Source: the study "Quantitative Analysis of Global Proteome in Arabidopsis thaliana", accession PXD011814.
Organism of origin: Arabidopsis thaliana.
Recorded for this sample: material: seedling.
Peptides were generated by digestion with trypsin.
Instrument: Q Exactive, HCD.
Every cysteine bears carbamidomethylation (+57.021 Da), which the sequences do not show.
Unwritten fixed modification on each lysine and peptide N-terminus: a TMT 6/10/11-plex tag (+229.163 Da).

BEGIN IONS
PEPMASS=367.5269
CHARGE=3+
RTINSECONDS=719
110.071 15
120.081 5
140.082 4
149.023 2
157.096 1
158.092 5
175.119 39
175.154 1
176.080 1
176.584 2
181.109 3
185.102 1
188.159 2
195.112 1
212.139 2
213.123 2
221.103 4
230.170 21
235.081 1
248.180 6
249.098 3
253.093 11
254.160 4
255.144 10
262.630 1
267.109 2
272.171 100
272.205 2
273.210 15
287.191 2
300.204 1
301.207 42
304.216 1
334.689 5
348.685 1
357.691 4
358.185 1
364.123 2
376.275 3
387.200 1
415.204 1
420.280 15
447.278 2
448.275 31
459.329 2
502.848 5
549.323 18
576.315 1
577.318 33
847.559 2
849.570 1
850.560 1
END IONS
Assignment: AFEHDPR, 99%
Mods: only the fixed ones
Monoisotopic mass: 1099.5613 Da
Precursor error: -2.2 ppm
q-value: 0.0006
Neutral mass: 1099.559 Da
Marked peaks: 272.171 y2 | 301.207 b1 | 175.119 y1 | 577.318 b3 | 448.275 b2 | 230.170 cleaved tag | 549.323 a3 | 273.210 a1 | 110.071 imm. H | 420.280 a2 | 253.093 HD internal | 255.144 y2-NH3 | 120.081 imm. F | 158.092 y1-NH3 | 254.160 y2-H2O | 357.691 b4++ | 249.098 EH-H2O internal | 267.109 EH internal | 387.200 y3 | 415.204 b5++ | 262.630 y4++ | 348.685 b4-H2O++